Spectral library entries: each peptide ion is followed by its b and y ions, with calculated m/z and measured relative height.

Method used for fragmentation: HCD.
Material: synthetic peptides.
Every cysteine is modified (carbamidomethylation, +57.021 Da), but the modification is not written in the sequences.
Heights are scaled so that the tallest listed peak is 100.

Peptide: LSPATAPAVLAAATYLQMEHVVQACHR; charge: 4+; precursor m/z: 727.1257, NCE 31
175.119	22	y1
201.123	37	b2
312.178	5	y2
472.209	5	y3
503.754	7	y8++
541.298	6	b6
543.246	19	y4
633.795	9	y10++
671.304	23	y5
697.824	24	y11++
709.388	20	b8
754.366	53	y12++
770.373	35	y6
808.456	18	b9
835.898	55	y13++
869.441	18	y7
886.422	88	y14++
921.941	82	y15++
957.459	100	y16++
992.978	79	y17++
1006.500	28	y8
1049.520	33	y18++
1135.542	20	y9
1183.099	20	y21++
1266.583	11	y10
1269.141	5	y23++
1394.642	7	y11

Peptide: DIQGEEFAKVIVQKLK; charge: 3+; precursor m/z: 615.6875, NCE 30
147.113	5	y1
229.118	23	b2
260.197	6	y2
357.177	7	b3
364.755	1	y6++
388.292	3	y3
478.337	1	y8++
513.855	2	y9++
516.350	5	y4
587.390	5	y10++
615.419	5	y5
651.911	7	y11++
716.432	6	y12++
728.503	7	y6
744.943	100	y13++
808.972	89	y14++
827.571	6	y7
890.389	1	b8
955.666	3	y8
1026.703	2	y9
1117.552	1	b10

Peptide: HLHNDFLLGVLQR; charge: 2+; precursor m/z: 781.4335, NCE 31
175.119	30	y1
251.150	100	b2
303.178	3	y2
388.209	10	b3
416.262	11	y3
572.352	25	y5
617.279	10	b5
656.362	97	y11++
685.436	19	y6
712.904	14	y12++
798.520	14	y7
945.588	31	y8
990.516	5	b8
1047.537	3	b9
1060.615	27	y9
1146.605	4	b10
1174.658	73	y10
1259.690	3	b11
1311.717	96	y11
1387.748	3	b12
1424.801	11	y12

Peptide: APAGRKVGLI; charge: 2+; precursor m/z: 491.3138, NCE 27
132.102	8	y1
169.097	14	b2
240.134	4	b3
245.186	2	y2
302.207	3	y3
340.714	5	b7++
407.269	5	y8++
425.767	18	b9++
455.795	100	y9++
529.371	2	y5
581.352	3	b6
680.420	10	b7
737.442	5	b8
742.493	7	y7
813.531	24	y8
850.526	4	b9
910.583	6	y9

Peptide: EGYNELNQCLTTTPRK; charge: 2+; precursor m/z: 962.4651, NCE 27
400.267	92	y3
464.178	15	b4
501.314	62	y4
593.220	23	b5
602.362	38	y5
666.359	8	y11++
703.410	62	y6
706.304	8	b6
730.880	8	y12++
787.901	31	y13++
816.494	31	y7
869.433	15	y14++
897.944	15	y15++
948.406	15	b8
976.524	62	y8
1104.583	46	y9
1218.626	100	y10
1331.710	38	y11
1460.753	23	y12
1574.796	8	y13

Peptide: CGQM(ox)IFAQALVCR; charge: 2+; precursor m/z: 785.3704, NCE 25
175.119	11	y1
218.059	4	b2
335.150	37	y2
346.118	29	b3
434.218	31	y3
493.153	36	b4
547.302	21	y4
606.237	31	b5
612.815	2	y10++
618.339	28	y5
676.844	10	y11++
705.355	2	y12++
746.398	33	y6
753.306	10	b6
817.435	57	y7
824.343	10	b7
952.402	7	b8
964.503	100	y8
1023.439	8	b9
1077.587	34	y9
1136.523	7	b10
1224.623	21	y10
1235.591	7	b11
1352.681	2	y11
1395.622	2	b12

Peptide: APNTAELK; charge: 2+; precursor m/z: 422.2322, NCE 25
147.113	6	y1
169.097	9	b2
260.197	7	y2
283.140	1	b3
338.187	2	y6++
384.188	2	b4
386.714	100	y7++
389.239	2	y3
460.277	6	y4
561.324	10	y5
584.267	3	b6
675.367	28	y6
697.352	1	b7
772.420	6	y7

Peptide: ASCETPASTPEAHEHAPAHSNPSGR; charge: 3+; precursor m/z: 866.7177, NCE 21
448.150	9	b4
549.197	23	b5
847.393	14	y16++
897.917	9	y17++
941.433	9	y18++
1025.478	100	y20++
1076.002	14	y21++
1140.523	9	y22++

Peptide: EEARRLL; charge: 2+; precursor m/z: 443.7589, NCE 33
132.102	15	y1
245.186	5	y2
259.092	7	b2
314.716	100	y5++
321.670	34	b5++
330.130	1	b3
378.212	36	b6++
379.238	37	y6++
401.287	16	y3
486.231	4	b4
628.425	2	y5
642.332	2	b5

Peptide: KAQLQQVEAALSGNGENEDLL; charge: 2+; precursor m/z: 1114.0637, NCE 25
245.186	9	y2
441.282	18	b4
569.341	22	b5
603.298	15	y5
697.399	26	b6
748.397	9	b15++
789.362	11	y7
796.468	75	b7
812.918	12	b16++
869.940	7	b17++
903.405	10	y8
925.510	60	b8
934.461	37	b18++
960.427	36	y9
991.974	54	b19++
996.547	64	b9
1047.459	63	y10
1048.516	49	b20++
1067.584	88	b10
1160.543	31	y11
1180.668	100	b11
1231.580	13	y12
1267.700	36	b12
1302.617	10	y13
1324.722	9	b13
1438.765	13	b14

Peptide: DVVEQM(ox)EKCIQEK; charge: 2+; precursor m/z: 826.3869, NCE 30
147.113	29	y1
215.103	100	b2
276.155	38	y2
314.171	50	b3
404.214	29	y3
443.214	21	b4
517.298	21	y4
541.254	4	y8++
571.272	8	b5
605.284	21	y9++
669.805	46	y10++
677.329	33	y5
718.308	8	b6
719.339	67	y11++
768.873	12	y12++
805.424	25	y6
847.350	4	b7
934.466	25	y7
1081.502	21	y8
1135.476	12	b9
1209.560	12	y9
1248.560	12	b10
1338.603	17	y10